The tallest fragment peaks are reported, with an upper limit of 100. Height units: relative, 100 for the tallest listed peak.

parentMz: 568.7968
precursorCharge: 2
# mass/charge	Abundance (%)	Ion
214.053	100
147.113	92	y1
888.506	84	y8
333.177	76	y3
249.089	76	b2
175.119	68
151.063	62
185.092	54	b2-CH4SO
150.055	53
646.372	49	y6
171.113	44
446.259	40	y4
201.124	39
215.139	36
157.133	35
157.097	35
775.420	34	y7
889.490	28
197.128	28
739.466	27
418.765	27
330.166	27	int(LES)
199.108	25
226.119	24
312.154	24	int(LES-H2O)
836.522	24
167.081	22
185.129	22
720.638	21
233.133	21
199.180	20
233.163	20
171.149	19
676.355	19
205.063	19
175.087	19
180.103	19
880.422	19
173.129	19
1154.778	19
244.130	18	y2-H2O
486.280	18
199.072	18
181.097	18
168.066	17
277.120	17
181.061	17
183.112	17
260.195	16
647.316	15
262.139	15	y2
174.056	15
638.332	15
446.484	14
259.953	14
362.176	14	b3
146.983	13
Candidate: TM[Oxidation]LESLIADK (0.99)
PTMs: oxidation on M2
Formula: C48H85N11O18S
Calculated monoisotopic mass: 1135.5795 Da
Intensity explained: 34%

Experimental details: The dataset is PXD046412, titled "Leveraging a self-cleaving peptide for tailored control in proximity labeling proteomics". Sample from Homo sapiens. Conditions of this sample: material: cells; extract: streptavidin pull-down of biotinylated proteins. Digested with trypsin. Recorded on Q Exactive HF. Fragment m/z values are singly charged equivalents where a charge could be assigned, and as recorded otherwise.